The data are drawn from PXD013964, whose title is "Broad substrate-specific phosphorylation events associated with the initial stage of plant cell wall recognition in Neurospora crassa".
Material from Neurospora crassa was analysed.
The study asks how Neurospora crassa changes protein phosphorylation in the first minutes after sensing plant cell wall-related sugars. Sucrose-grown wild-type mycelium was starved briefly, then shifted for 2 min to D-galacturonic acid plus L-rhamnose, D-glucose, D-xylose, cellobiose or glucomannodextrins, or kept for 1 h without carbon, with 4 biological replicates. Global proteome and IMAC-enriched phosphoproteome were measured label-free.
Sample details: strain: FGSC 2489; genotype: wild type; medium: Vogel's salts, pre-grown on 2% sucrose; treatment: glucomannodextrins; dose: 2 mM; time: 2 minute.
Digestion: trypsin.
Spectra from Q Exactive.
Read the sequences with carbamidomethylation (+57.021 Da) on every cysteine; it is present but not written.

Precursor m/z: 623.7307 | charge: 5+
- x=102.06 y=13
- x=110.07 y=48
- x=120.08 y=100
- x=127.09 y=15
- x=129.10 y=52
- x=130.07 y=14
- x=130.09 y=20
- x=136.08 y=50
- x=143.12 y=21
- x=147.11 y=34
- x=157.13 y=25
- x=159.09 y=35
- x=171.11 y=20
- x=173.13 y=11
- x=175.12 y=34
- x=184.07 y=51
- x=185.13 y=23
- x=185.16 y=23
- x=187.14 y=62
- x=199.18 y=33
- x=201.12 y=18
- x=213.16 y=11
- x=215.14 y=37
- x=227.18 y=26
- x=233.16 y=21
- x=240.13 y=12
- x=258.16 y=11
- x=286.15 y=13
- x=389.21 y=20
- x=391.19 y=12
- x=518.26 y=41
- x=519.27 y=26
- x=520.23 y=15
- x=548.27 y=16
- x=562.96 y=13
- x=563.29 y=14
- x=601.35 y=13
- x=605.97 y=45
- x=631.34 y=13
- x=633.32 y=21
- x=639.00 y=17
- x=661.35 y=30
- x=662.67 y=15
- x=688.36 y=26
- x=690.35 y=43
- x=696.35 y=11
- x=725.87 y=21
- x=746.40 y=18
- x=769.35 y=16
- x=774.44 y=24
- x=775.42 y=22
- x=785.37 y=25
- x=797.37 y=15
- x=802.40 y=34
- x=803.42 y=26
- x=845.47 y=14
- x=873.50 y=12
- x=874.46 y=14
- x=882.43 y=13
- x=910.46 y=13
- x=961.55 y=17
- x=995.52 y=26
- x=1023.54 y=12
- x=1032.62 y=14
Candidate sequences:
#1 IADKFEVPHVAQDVHEVATLINGLENGAK (firm)
PTMs: none
Monoisotopic mass: 3113.6146 Da
Bonds covered: 16 of 28
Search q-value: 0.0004
From protein: tRNA ligase (NCU04410, Q7RZ64)
Location: 25-53
Protein's organism: Neurospora crassa
Observed mass: 3113.617 Da
Peak annotations:
y1	147.11
y4	389.21
y5	518.26
y6	631.34
y7	688.36
y8	802.40
b2	185.13
b7	803.42
b9^2	519.27
b13^2	725.87
b14^2	775.42
b15^3	562.96
b16^3	605.97
b17^3	639.00
b18^3	662.67
b19^3	696.35
y1-H2O	129.10
y1-NH3	130.09
y2-NH3	201.12
y8-NH3	785.37
a2	157.13
imm. E	102.06
imm. H	110.07
imm. F	120.08
b15^3 isotope	563.29